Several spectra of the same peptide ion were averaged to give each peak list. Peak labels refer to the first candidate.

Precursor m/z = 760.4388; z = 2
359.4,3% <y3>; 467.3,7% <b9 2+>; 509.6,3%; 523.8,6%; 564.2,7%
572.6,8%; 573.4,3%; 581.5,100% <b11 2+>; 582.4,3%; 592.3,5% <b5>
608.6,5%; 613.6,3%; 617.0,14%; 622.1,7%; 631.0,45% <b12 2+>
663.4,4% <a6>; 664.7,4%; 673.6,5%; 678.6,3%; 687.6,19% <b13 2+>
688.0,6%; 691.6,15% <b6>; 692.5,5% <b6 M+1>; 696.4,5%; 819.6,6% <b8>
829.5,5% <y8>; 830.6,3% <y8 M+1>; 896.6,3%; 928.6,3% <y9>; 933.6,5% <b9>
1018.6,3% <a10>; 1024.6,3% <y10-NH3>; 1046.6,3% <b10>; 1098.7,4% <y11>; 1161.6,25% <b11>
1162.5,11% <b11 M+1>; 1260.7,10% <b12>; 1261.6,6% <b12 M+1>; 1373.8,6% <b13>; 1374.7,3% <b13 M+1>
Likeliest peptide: HQRGIVGANLDVIK (99%)
Calculated monoisotopic mass: 1518.8631 Da
Explained intensity: 78%
Bonds covered: 9 of 13
Order not fixed by the main ion series: H1-R3, G4-I5, G7-A8

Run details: The sample material stems from Schizosaccharomyces pombe. Acquired with CID fragmentation. Expect fragment mass errors of up to 0.5 m/z.